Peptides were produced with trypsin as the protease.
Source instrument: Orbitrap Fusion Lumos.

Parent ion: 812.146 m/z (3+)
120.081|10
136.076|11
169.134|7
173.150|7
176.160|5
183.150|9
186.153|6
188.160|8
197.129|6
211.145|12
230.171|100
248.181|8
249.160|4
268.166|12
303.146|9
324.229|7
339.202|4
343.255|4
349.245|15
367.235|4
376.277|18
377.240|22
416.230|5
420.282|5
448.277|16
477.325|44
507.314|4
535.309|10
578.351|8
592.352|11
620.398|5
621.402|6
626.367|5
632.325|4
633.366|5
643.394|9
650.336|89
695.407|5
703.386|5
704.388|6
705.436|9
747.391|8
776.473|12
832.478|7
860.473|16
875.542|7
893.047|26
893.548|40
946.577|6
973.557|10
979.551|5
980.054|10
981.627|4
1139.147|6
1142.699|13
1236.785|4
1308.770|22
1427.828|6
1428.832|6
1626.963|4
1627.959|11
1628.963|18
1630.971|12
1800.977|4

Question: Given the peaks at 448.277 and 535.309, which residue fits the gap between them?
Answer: The distance between the peaks is 87.032, which fits the residue mass of serine (S), 87.032.

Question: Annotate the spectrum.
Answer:
m/z 376.277: y1 +K(+229.16)
m/z 477.325: y2 +T
m/z 592.352: y3 +D
m/z 705.436: y4 +L
m/z 776.473: y5 +A
m/z 875.542: y6 +V
m/z 946.577: y7 +A
m/z 1142.699: y9 +PV
m/z 893.047: y14 2+
m/z 377.240: b1 +(+229.16)-F
m/z 448.277: b2 +A
m/z 535.309: b3 +S
m/z 650.336: b4 +D
m/z 747.391: b5 +P
m/z 860.473: b6 +I
m/z 973.557: b7 +L
m/z 979.551: b16 2+
m/z 632.325: b4-H2O
m/z 349.245: a1
m/z 420.282: a2
m/z 507.314: a3
m/z 832.478: a6
m/z 169.134: int. PV-CO
m/z 183.150: int. PI-CO
m/z 197.129: int. PV
m/z 211.145: int. PI
m/z 268.166: int. PVA
m/z 324.229: int. PIL
m/z 367.235: int. PVAV
m/z 643.394: int. PILYR
m/z 120.081: F immonium
m/z 136.076: Y immonium
m/z 230.171: intact tag
m/z 893.548: y14 2+ 13C
m/z 980.054: b16 2+ 13C

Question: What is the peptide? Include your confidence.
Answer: (+229.16)-FASDPILYRPVAVALDTK(+229.16) (confidence 99%)

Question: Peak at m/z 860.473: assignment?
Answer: The identity of the m/z 860.473 peak is b6: the first 6 residues (FASDPI), charge 1+.

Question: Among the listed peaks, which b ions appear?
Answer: b1, b2, b3, b4, b5, b6, b7 and b16.

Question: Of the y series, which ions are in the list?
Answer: y1, y2, y3, y4, y5, y6, y7, y9 and y14.